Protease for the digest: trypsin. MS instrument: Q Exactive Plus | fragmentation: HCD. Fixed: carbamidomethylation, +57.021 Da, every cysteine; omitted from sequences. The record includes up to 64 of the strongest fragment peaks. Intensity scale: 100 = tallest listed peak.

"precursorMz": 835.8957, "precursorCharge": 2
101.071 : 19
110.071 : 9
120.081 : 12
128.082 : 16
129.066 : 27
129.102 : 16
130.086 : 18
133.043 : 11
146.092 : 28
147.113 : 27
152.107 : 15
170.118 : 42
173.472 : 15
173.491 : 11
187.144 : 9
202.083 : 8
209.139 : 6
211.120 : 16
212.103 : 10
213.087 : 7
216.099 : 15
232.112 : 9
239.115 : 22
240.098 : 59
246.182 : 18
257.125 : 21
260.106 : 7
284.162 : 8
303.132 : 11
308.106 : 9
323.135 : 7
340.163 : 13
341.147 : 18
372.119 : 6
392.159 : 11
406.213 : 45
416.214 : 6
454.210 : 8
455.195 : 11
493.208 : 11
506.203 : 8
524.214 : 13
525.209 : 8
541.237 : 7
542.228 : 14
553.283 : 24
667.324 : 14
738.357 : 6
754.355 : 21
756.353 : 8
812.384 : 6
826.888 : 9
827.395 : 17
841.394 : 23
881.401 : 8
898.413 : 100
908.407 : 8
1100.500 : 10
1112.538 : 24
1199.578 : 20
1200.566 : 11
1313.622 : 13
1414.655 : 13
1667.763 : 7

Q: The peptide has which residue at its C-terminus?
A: It is lysine (K).

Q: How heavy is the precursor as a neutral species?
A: First m/z − 1.00728, then × 2: 1669.777 Da.

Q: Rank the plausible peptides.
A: QQTNSK[hydroxyisobutyryl]GSSNFCVK, probability 0.90

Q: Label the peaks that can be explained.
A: 147.113: y1+, 246.182: y2+, 406.213: y3+, 553.283: y4+, 667.324: y5+, 754.355: y6+, 841.394: y7+, 898.413: y8+, 1112.538: y9+, 1199.578: y10+, 1313.622: y11+, 1414.655: y12+, 257.125: b2+, 129.102: y1-H2O+, 130.086: y1-NH3+, 239.115: b2-H2O+, 240.098: b2-NH3+, 340.163: b3-H2O+, 341.147: b3-NH3+, 454.210: b4-H2O+, 455.195: b4-NH3+, 541.237: b5-H2O+, 542.228: b5-NH3+, 756.353: b6-NH3+, 812.384: b7-H2O+, 1100.500: b10-H2O+, 101.071: a1+, 826.888: p-H2O++, 827.395: p-NH3++, 202.083: int(NS), 216.099: int(TN), 232.112: int(CV-CO), 260.106: int(CV), 303.132: int(TNS), 308.106: int(FC), 416.214: int(NSK[hydroxyisobutyryl]), 120.081: imm. F, 133.043: imm. C(cam)

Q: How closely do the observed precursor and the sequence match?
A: We calculate m/z 835.8938, so the error is +2.3 ppm.

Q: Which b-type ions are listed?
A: b2.

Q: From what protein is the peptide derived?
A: S-adenosylhomocysteine hydrolase-like protein 1 (Ahcyl1, Q80SW1), residues 95 to 108.

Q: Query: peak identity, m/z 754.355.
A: m/z 754.355 = y6+; the last 6 residues (SNFCVK), charge 1+.